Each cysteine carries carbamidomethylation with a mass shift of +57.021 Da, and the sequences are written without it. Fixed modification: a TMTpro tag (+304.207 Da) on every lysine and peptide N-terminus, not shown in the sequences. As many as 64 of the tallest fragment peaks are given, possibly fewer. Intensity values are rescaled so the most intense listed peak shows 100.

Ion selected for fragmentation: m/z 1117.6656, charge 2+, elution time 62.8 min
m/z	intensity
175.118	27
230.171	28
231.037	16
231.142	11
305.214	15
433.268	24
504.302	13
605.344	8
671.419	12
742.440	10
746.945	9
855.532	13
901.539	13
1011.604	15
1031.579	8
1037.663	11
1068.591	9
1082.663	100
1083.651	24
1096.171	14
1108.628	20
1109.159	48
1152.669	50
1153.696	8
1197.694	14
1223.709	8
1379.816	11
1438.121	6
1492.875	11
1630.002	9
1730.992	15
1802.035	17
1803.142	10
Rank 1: QATKDAGVIAGLNVLR [very high]
PTMs: only the fixed ones; Elemental formula: C86[13C]14H174N24[15N]4O28; Calculated mass: 2233.3403 Da; Precursor mass error: -10.6 ppm; Intensity explained: 67%; Bonds covered: 10 of 15; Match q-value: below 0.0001; Neutral mass: 2233.317 Da; Order not fixed by the main ion series: G7-V8, G11-L15
Annotated peaks:
y1: 175.12
intact tag: 305.21
b1: 433.27
b2: 504.30
b3: 605.34
y6: 671.42
y7: 742.44
b9²⁺: 746.95
y8: 855.53
y15²⁺: 901.54
b4: 1037.66
y11: 1082.66
precursor-NH3²⁺: 1109.16
b5: 1152.67
y12: 1197.69
b6: 1223.71
b8: 1379.82
b9: 1492.88
y13: 1630.00

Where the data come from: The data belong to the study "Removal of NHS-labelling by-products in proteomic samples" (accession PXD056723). Organisms in this study: Homo sapiens and Bos taurus. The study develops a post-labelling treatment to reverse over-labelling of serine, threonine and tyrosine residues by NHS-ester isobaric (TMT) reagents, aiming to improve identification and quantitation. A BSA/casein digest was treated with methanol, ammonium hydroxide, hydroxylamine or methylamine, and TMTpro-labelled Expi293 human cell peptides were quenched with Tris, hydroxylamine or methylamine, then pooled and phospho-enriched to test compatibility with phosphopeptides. Recorded for this sample: strain: Expi293; material: cell line tryptic peptides; treatment: Tris quench. The proteins were cleaved with trypsin. Acquisition: HCD on Orbitrap Ascend.